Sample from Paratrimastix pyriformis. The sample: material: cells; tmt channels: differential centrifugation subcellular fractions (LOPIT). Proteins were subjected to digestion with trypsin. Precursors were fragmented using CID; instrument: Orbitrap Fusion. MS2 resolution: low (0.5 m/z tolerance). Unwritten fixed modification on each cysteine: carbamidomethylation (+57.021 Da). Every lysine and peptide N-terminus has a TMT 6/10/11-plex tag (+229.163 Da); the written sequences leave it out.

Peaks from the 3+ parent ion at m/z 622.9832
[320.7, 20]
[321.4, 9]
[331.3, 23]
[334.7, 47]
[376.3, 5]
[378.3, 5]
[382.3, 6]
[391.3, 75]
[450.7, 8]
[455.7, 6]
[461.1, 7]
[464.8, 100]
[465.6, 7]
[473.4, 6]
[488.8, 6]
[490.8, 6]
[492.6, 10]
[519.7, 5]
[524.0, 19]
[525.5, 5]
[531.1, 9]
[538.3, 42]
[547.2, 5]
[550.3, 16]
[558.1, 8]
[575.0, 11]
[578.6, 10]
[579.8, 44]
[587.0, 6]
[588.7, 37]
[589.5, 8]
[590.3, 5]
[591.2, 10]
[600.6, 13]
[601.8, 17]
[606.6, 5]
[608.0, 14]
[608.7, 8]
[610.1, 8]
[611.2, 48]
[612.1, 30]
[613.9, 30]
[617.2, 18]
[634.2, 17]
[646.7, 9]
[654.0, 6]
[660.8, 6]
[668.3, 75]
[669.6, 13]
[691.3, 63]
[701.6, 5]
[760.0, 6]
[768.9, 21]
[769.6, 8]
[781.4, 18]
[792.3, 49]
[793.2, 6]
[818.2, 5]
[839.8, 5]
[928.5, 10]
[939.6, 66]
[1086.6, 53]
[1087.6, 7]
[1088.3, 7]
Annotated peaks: 331.3: y3 +VGR | 547.2: y5 +TD | 634.2: y6 +S | 691.3: y7 +G | 792.3: y8 +T | 939.6: y9 +F | 1086.6: y10 +F | 600.6: y11^2 +I | 531.1: b2 +WD | 668.3: b3 +H | 334.7: b3^2 | 781.4: b4 +I | 391.3: b4^2 | 928.5: b5 +F | 464.8: b5^2 | 538.3: b6^2 +F | 588.7: b7^2 +T | 660.8: b9^2 +GS | 768.9: b11^2 +TD | 591.2: y11-H2O^2 | 579.8: b7-H2O^2 | 793.2: y8 M+1 | 1087.6: y10 M+1
Sequences that fit:
1. WDHIFFTGSTDVGR (0.99)
Chemical formula: C83[13C]4H124N21[15N]O24
Mass error: +0.8 ppm
Explained intensity: 65%
Bond coverage: 9 of 13
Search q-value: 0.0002
Source protein: Aldehyde dehydrogenase (PAPYR_6856, A0ABQ8UEA7)
Protein positions: 302-315
Taxon: Paratrimastix pyriformis
Neutral mass: 1865.928 Da